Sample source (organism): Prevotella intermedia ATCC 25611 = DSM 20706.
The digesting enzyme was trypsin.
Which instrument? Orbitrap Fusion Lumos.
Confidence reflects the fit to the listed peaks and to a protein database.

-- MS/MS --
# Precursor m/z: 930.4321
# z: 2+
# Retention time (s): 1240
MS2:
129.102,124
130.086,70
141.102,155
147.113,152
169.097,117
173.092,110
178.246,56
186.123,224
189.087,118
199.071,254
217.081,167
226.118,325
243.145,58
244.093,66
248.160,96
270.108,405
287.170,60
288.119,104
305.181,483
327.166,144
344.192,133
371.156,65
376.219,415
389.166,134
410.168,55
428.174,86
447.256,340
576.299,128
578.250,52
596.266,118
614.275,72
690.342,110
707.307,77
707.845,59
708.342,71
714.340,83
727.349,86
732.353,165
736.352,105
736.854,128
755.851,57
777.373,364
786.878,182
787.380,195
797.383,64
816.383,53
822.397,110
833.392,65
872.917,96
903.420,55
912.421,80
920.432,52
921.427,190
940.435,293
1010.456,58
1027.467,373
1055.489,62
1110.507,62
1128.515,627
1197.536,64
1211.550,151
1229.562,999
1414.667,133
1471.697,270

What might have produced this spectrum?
{"DTATGK(+57.02)TTSYSNEAAGTK": "90%"}

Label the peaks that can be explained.
1229.562 y12, 1128.515 y11, 305.181 y3, 376.219 y4, 270.108 b3-H2O, 1027.467 y10, 777.373 y8, 447.256 y5, 940.435 y9, 1471.697 y14, 199.071 b2-H2O, 787.380 y15++ isotope, 921.427 precursor-H2O++, 786.878 y15++, 217.081 b2, 732.353 b7, 147.113 y1, 1211.550 y12-H2O, 389.166 b4, 1414.667 y13, 344.192 internal TGK(+57.02), 576.299 y6, 736.854 y14++ isotope, 129.102 y1-H2O, 189.087 a2, 822.397 y16++, 173.092 internal TA, 690.342 y7, 736.352 y14++, 288.119 b3, 248.160 y2, 872.917 y17++, 428.174 b5-H2O, 727.349 y14-H2O++, 714.340 b7-H2O, 707.307 b13++, 614.275 b6-NH3, 708.342 y13++ isotope, 130.086 y1-NH3, 244.093 internal NE, 371.156 b4-H2O, 833.392 b8, 1110.507 y11-H2O, 287.170 y3-H2O, 707.845 y13++, 243.145 internal GK(+57.02), 920.432 b9

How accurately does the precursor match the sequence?
Expected m/z 930.4345; deviation -2.6 ppm.